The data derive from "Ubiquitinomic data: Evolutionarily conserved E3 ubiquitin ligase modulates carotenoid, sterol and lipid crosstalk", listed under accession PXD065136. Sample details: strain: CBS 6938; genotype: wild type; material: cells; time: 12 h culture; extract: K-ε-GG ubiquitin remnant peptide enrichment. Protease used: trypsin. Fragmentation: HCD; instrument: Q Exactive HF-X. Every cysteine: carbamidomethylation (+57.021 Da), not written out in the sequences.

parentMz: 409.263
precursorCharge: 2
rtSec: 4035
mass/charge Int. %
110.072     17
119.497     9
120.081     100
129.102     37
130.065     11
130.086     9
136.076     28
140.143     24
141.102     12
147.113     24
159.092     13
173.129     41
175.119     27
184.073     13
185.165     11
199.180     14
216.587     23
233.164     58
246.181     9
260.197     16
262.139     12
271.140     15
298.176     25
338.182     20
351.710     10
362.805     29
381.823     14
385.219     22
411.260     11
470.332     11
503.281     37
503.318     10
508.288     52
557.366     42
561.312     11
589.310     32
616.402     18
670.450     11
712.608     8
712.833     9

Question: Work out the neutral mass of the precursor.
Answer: By the relation M = (m/z − 1.00728) × 2, M is 816.511 Da.

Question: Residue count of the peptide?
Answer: Residue count: 7.

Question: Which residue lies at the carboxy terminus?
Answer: Lysine, K.

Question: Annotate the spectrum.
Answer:
| m/z | ion |
|---|---|
| 120.081 | Imm-F |
| 129.102 | y1-H2O |
| 130.086 | y1-NH3 |
| 147.113 | y1 |
| 233.164 | a2 |
| 260.197 | y2 |
| 298.176 | int ISP |
| 411.260 | int ISPL |
| 470.332 | y4 |
| 557.366 | y5 |
| 670.450 | y6 |

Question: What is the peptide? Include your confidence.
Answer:
#1 FISPLIK: 98%

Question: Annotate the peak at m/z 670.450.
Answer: m/z 670.450 corresponds to y6, i.e. the last 6 residues (ISPLIK), charge 1+.

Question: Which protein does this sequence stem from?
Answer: Carbonic anhydrase (A0A0F7SVE0), residues 141 to 147.